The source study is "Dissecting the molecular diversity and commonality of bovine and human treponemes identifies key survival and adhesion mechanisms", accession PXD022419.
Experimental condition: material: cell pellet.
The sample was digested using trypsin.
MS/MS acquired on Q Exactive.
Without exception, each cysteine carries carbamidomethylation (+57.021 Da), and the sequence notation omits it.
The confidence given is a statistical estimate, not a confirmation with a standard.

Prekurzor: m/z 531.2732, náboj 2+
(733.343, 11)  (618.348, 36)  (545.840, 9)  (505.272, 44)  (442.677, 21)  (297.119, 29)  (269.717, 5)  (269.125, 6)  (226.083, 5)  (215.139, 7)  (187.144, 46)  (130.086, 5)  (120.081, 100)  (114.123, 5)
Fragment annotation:
m/z 505.272: y4
m/z 618.348: y5
m/z 226.083: b2
m/z 297.119: b3
m/z 269.125: a3
m/z 187.144: int(IT-CO)
m/z 215.139: int(IT)
m/z 120.081: imm F
Best candidate: (pyro)-QNAFITQTR - firm, 98%
Molecular formula: C46H72N14O15
Monoisotopic mass: 1060.5302 Da
Precursor error: +1.6 ppm
Matched intensity: 83%
Bond coverage: 4 of 8
Protein match: Uncharacterized protein (HMPREF9195_00429, A0AA87NTM1)
Protein positions: 785-793
Order taken from the database: Q1-N2, T6-R9